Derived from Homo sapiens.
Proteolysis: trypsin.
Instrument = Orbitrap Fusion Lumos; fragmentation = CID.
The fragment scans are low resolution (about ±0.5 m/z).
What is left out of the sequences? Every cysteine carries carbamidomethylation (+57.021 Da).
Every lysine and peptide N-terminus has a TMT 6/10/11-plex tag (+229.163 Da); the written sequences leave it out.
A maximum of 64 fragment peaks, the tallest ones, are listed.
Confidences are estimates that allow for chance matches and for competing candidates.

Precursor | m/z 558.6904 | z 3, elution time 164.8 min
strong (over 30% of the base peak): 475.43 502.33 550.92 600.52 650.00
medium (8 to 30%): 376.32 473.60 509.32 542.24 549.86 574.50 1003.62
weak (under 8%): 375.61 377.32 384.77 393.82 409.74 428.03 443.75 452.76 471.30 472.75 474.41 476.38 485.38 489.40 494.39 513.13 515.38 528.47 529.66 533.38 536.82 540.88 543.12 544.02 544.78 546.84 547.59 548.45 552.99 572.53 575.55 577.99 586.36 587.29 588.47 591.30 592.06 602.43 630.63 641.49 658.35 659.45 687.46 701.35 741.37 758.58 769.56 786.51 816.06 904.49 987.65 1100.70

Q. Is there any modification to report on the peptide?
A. No, there is none to report.

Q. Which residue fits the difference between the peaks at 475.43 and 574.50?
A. That is a gap of 99.07, so it matches valine (V) (residue mass 99.07).

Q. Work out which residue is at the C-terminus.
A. Lysine (K).

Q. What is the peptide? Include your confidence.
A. {"IQTTLSNLVVK": "99%"}

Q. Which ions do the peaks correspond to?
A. y1 (376.32), y1 iso1 (377.32), b5++ (393.82), y2 (475.43), y2 iso1 (476.38), b7-H2O++ (485.38), b7++ (494.39), b8++ (550.92), y3 (574.50), y3 iso1 (575.55), b9++ (600.52), b10++ (650.00), b5-NH3 (769.56), b5 (786.51), b7 (987.65)

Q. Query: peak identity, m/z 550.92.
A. m/z 550.92, ion b8++, the first 8 residues (IQTTLSNL), charge 2+.

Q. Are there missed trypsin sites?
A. The peptide contains none.

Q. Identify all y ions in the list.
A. y1, y2 and y3.